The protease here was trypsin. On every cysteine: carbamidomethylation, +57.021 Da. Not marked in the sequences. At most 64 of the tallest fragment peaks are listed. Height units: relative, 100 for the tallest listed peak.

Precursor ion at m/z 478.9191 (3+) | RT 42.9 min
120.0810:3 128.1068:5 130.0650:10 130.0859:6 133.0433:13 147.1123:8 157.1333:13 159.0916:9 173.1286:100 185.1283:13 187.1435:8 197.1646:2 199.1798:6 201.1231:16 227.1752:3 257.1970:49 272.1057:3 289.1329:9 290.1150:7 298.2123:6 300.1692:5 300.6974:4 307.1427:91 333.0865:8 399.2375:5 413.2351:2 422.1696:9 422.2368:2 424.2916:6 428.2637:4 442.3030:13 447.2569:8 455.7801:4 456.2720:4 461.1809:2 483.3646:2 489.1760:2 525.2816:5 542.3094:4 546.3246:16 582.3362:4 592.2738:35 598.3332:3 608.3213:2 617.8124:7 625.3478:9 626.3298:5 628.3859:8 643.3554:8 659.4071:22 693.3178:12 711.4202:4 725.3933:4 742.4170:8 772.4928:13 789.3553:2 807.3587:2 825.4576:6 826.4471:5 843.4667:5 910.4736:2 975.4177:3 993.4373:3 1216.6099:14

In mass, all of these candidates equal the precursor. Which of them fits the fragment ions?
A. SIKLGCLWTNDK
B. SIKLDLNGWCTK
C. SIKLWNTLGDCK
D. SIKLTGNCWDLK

C, SIKLWNTLGDCK. Ion matches (b and y): 5 for A, 5 for B, 14 for C and 5 for D.

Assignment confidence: 0.99
Matched peaks: {"y1": 147.1123, "y2": 307.1427, "y3": 422.1696, "y5": 592.2738, "y6": 693.3178, "y7": 807.3587, "y8": 993.4373, "y10++": 617.8124, "b2": 201.1231, "b4": 442.3030, "b5": 628.3859, "b6": 742.4170, "b7": 843.4667, "b7++": 422.2368, "y1-NH3": 130.0859, "y2-H2O": 289.1329, "y2-NH3": 290.1150, "y4-H2O": 461.1809, "y7-H2O": 789.3553, "y8-H2O": 975.4177, "y10-H2O": 1216.6099, "b4-H2O": 424.2916, "b6-NH3": 725.3933, "b7-H2O": 825.4576, "b7-NH3": 826.4471, "b7-H2O++": 413.2351, "a2": 173.1286, "internal LW": 300.1692, "internal GDC": 333.0865, "internal KLW": 428.2637, "internal KLWN": 542.3094, "Imm-C(cam)": 133.0433, "Imm-W": 159.0916}
Apparently also in the isolation window: ALILVASAAK, 2+, precursor 478.81. Ions: b2 185.1283, b3 298.2123, y5 447.2569, y6 546.3246, y7 659.4071, y8 772.4928